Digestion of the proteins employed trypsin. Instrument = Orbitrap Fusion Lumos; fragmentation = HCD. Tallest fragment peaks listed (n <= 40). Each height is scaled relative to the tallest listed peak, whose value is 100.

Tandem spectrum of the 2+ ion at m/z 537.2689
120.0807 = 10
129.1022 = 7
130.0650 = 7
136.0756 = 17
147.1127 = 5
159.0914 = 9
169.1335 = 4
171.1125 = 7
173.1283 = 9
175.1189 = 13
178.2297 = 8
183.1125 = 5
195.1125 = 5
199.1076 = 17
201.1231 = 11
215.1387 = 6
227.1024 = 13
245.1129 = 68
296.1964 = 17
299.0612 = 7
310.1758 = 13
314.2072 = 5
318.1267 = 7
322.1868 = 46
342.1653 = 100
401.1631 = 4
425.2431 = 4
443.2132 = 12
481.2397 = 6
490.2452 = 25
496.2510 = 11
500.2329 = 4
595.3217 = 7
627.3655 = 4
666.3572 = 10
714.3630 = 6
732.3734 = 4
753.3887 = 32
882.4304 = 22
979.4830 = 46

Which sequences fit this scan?
VTIMWTPPE (prob. 99%)

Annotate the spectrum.
159.09: W immonium
171.11: TP-CO internal
173.13: a2
183.11: b2-H2O
195.11: PP internal
199.11: TP internal
201.12: b2
215.14: TI internal
227.10: y2-H2O
245.11: y2
296.20: b3-H2O
314.21: b3
318.13: MW internal
342.17: y3
443.21: y4
714.36: b6-H2O
732.37: b6

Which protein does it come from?
Fibronectin (FN1, P02751), residues 923 to 931.

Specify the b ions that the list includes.
b2, b3 and b6.

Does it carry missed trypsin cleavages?
None.